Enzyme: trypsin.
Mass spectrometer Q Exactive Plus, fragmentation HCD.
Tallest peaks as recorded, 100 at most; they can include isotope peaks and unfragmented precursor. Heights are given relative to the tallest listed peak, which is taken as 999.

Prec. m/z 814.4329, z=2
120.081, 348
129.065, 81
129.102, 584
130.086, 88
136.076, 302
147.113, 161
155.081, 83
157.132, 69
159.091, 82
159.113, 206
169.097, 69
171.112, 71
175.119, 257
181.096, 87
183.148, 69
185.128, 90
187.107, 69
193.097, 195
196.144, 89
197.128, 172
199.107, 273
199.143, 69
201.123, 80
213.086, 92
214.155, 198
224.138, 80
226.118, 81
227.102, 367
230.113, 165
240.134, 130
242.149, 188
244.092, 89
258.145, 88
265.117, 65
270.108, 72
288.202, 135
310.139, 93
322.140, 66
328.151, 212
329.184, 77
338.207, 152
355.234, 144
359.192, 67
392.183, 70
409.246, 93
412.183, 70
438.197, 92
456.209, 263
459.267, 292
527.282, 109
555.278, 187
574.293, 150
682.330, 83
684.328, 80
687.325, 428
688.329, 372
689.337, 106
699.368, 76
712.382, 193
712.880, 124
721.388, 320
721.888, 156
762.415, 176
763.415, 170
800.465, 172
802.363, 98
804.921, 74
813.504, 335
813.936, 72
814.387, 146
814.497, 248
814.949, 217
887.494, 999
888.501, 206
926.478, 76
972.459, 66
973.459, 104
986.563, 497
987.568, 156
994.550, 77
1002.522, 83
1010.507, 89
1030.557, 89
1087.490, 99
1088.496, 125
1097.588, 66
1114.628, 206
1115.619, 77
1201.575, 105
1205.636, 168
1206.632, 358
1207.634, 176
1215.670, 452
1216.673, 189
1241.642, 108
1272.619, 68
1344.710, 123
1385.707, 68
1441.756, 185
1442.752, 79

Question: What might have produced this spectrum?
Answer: SVPETQVSILDNGLR
ID confidence: very high

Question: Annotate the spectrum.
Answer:
175.119	y1
288.202	y2
459.267	y4
574.293	y5
800.465	y7
887.494	y8
986.563	y9
1114.628	y10
1215.670	y11
1344.710	y12
1441.756	y13
721.388	y13++
187.107	b2
1097.588	y10-NH3
712.382	y13-H2O++
169.097	b2-H2O
159.113	a2
310.139	internal-PET-H2O
328.151	internal-PET
329.184	internal-TQV
456.209	internal-PETQ
555.278	internal-PETQV
712.880	y13-H2O++ 13C
721.888	y13++ 13C
888.501	y8 13C
987.568	y9 13C
1216.673	y11 13C
1442.752	y13 13C

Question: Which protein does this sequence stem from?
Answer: Cytochrome b-c1 complex subunit 1, mitochondrial (Uqcrc1, Q9CZ13), residues 44 to 58.

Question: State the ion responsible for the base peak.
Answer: The identity of the m/z 887.494 peak is y8: the last 8 residues (SILDNGLR), charge 1+.